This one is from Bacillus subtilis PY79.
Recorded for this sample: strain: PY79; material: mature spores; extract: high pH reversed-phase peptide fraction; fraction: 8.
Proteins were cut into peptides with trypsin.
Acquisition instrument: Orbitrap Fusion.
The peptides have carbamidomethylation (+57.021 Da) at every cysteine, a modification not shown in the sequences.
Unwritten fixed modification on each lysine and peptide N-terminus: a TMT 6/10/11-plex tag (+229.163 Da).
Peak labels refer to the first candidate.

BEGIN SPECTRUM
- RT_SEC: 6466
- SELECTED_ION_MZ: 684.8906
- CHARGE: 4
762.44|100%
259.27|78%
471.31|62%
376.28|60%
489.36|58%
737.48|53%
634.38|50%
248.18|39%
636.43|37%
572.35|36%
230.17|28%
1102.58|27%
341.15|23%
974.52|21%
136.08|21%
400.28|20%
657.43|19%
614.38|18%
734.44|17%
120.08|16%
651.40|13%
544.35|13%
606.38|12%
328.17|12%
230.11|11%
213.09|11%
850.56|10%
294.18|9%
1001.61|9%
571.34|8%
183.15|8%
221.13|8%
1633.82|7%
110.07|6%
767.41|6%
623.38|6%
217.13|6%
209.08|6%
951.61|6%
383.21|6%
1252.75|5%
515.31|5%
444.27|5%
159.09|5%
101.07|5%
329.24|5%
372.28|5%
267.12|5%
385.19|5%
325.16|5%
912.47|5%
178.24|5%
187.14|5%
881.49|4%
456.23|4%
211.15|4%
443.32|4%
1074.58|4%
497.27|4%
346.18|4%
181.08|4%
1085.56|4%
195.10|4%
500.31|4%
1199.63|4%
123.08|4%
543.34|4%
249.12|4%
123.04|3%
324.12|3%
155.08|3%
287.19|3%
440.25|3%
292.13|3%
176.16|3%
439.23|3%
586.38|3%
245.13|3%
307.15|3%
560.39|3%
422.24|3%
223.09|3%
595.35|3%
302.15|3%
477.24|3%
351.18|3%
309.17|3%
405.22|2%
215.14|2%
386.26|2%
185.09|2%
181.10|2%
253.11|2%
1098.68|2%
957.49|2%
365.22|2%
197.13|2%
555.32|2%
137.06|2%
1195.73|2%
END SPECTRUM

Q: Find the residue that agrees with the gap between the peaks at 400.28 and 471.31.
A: The distance between the peaks is 71.03, which fits the residue mass of alanine (A), 71.04.

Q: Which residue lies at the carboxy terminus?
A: K, that is, lysine.

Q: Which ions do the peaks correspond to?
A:
  376.28 y1 +K
  489.36 y2 +L
  636.43 y3 +F
  737.48 y4 +T
  850.56 y5 +I
  951.61 y6 +T
  1098.68 y7 +F
  1195.73 y8 +P
  1252.75 y9 +G
  287.19 b1 +G
  400.28 b2 +I
  471.31 b3 +A
  634.38 b4 +Y
  762.44 b5 +Q
  974.52 b7 +PD
  1102.58 b8 +Q
  1199.63 b9 +P
  957.49 b7-NH3
  372.28 a2
  443.32 a3
  606.38 a4
  734.44 a5
  1074.58 a8
  155.08 internal GP
  183.15 internal PL-CO
  185.09 internal PD-CO
  187.14 internal LT-CO
  197.13 internal LT-H2O
  211.15 internal PL
  213.09 internal PD
  215.14 internal LT
  217.13 internal PF-CO
  221.13 internal FT-CO
  230.11 internal TAG
  245.13 internal PF
  249.12 internal FT
  292.13 internal YQ
  302.15 internal GPF
  328.17 internal PFT-H2O
  341.15 internal QPD
  346.18 internal PFT
  440.25 internal QPLT
  101.07 immonium Q
  120.08 immonium F
  136.08 immonium Y
  230.17 tag ion

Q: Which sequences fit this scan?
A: GIAYQPDQPLTAGPFTITFLK
Match confidence: almost certain

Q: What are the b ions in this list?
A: b1, b2, b3, b4, b5, b7, b8 and b9.

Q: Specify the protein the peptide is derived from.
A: Probable metallo-hydrolase YhfI (yhfI, O07607), residues 111 to 131.

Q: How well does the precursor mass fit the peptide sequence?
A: Theory gives m/z 684.8899; the error is then +1.1 ppm.